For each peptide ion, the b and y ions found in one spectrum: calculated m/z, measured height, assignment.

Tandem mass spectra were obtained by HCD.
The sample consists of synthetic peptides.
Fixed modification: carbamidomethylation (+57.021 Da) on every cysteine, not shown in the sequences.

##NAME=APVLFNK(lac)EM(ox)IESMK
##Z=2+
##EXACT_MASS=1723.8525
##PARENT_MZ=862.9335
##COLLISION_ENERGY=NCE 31
147.1128  688 = y1 | 169.0972  1000 = b2 | 268.1656  603 = b3 | 365.1853  481 = y3 | 381.2496  618 = b4 | 486.2635  191 = b8^2 | 494.2279  209 = y4 | 528.3181  201 = b5 | 607.3120  190 = y5 | 642.3610  193 = b6
724.3605  63 = b12^2 | 729.3544  234 = y11^2 | 754.3474  382 = y6 | 789.8807  38 = b13^2 | 827.4150  254 = y13^2 | 842.4771  20 = b7 | 883.3900  126 = y7 | 971.5197  114 = b8 | 1083.5061  64 = y8 | 1197.5490  306 = y9
1344.6174  231 = y10 | 1457.7014  281 = y11 | 1556.7699  68 = y12

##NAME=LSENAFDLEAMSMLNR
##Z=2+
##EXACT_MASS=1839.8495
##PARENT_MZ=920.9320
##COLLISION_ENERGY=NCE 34
175.1190  378 = y1 | 201.1234  182 = b2 | 289.1619  174 = y2 | 330.1660  36 = b3 | 402.2459  151 = y3 | 444.2089  65 = b4 | 515.2460  157 = b5 | 533.2864  132 = y4 | 620.3185  398 = y5 | 662.3144  16 = b6
751.3589  377 = y6 | 777.3414  45 = b7 | 822.3961  791 = y7 | 951.4387  752 = y8 | 1064.5227  814 = y9 | 1179.5497  1000 = y10 | 1326.6180  838 = y11 | 1397.6552  263 = y12 | 1511.6981  145 = y13 | 1640.7407  25 = y14

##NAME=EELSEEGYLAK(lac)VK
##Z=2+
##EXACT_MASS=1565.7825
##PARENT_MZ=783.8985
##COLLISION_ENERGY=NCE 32
147.1128  1000 = y1 | 246.1812  222 = y2 | 259.0925  801 = b2 | 372.1765  420 = b3 | 397.2445  24 = y6^2 | 446.2973  211 = y3 | 459.2086  211 = b4 | 517.3344  235 = y4 | 630.4185  155 = y5 | 719.3772  15 = y12^2
793.4818  57 = y6 | 850.5033  305 = y7 | 979.5459  521 = y8 | 1108.5885  97 = y9 | 1121.4998  107 = b10 | 1195.6205  218 = y10 | 1308.7046  170 = y11

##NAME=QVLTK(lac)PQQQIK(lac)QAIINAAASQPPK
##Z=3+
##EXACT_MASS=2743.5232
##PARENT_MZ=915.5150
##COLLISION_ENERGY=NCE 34
147.1128  517 = y1 | 171.1128  531 = y3^2 | 228.1343  683 = b2 | 244.1656  167 = y2 | 341.2183  178 = y3 | 442.2660  218 = b4 | 469.2769  395 = y4 | 1109.6313  1000 = y11

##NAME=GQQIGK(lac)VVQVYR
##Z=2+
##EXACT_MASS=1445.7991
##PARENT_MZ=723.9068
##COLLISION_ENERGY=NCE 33
175.1190  145 = y1 | 186.0873  220 = b2 | 314.1459  306 = b3 | 338.1823  102 = y2 | 427.2299  30 = b4 | 437.2507  76 = y3 | 484.2514  6 = b5 | 565.3093  135 = y4 | 664.3777  210 = y5 | 684.3675  13 = b6
763.4461  249 = y6 | 783.4359  11 = b7 | 963.5622  154 = y7 | 1020.5837  1000 = y8 | 1133.6677  341 = y9 | 1261.7263  153 = y10

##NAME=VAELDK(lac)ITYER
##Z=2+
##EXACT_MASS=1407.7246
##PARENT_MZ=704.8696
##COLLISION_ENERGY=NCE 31
171.1128  1000 = b2 | 175.1190  383 = y1 | 300.1554  517 = b3 | 304.1616  187 = y2 | 341.1819  102 = y5^2 | 413.2395  26 = b4 | 467.2249  259 = y3 | 498.7535  14 = y7^2 | 528.2664  14 = b5 | 555.2955  34 = y8^2
568.2725  595 = y4 | 619.8168  6 = y9^2 | 681.3566  341 = y5 | 728.3825  8 = b6 | 841.4666  31 = b7 | 881.4727  265 = y6 | 996.4996  572 = y7 | 1109.5837  638 = y8 | 1238.6263  312 = y9 | 1309.6635  56 = y10

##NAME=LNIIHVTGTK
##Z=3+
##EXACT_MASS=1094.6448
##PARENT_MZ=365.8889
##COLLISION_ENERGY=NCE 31
147.1128  447 = y1 | 228.1343  902 = b2 | 248.1605  149 = y2 | 305.1819  358 = y3 | 321.6821  814 = y6^2 | 341.2183  124 = b3 | 378.2242  634 = y7^2 | 406.2296  474 = y4 | 424.7531  11 = b8^2 | 434.7662  322 = y8^2
454.3024  12 = b4 | 491.7876  585 = y9^2 | 505.2980  525 = y5 | 591.3613  40 = b5 | 642.3569  1000 = y6 | 755.4410  708 = y7 | 868.5251  17 = y8

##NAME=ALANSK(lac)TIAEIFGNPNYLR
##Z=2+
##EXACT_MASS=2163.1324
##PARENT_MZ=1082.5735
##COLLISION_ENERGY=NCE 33
175.1190  275 = y1 | 185.1284  309 = b2 | 256.1656  118 = b3 | 288.2030  114 = y2 | 370.2085  101 = b4 | 457.2405  103 = b5 | 662.3621  664 = y5 | 758.4043  68 = b7 | 776.4050  160 = y6 | 833.4265  469 = y7
854.4568  42 = y14^2 | 980.4948  755 = y8 | 1093.5789  509 = y9 | 1222.6215  504 = y10 | 1293.6586  1000 = y11 | 1406.7427  412 = y12 | 1507.7904  589 = y13 | 1707.9065  174 = y14 | 1794.9385  52 = y15

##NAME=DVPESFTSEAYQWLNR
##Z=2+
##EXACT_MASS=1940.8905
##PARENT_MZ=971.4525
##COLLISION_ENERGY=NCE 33
175.1190  283 = y1 | 215.1026  41 = b2 | 289.1619  210 = y2 | 312.1554  88 = b3 | 402.2459  235 = y3 | 588.3253  356 = y4 | 716.3839  313 = y5 | 864.4048  85 = y14^2 | 879.4471  538 = y6 | 950.4843  710 = y7
1079.5269  382 = y8 | 1166.5588  917 = y9 | 1267.6066  1000 = y10 | 1414.6750  464 = y11 | 1501.7070  808 = y12 | 1630.7496  179 = y13 | 1727.8024  142 = y14

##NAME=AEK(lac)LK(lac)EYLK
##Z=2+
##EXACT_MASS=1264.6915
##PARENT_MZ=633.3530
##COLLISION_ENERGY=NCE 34
147.1128  356 = y1 | 201.0870  260 = b2 | 260.1969  198 = y2 | 401.2031  590 = b3 | 423.2602  314 = y3 | 433.2551  28 = y6^2 | 514.2871  44 = b4 | 533.3132  174 = y7^2 | 552.3028  368 = y4 | 714.4033  16 = b5
752.4189  966 = y5 | 843.4458  33 = b6 | 865.5029  1000 = y6 | 1065.6190  635 = y7 | 1194.6616  34 = y8

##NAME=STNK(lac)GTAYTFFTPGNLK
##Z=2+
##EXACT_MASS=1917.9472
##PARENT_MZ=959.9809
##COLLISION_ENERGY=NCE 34
147.1128  90 = y1 | 189.0870  43 = b2 | 260.1969  49 = y2 | 303.1299  28 = b3 | 374.2398  43 = y3 | 431.2613  47 = y4 | 503.2460  76 = b4 | 528.3140  1000 = y5 | 560.2675  30 = b5 | 629.3617  231 = y6
732.3522  22 = b7 | 776.4301  55 = y7 | 923.4985  84 = y8 | 1024.5463  111 = y9 | 1187.6095  78 = y10 | 1258.6466  51 = y11 | 1416.7158  66 = y13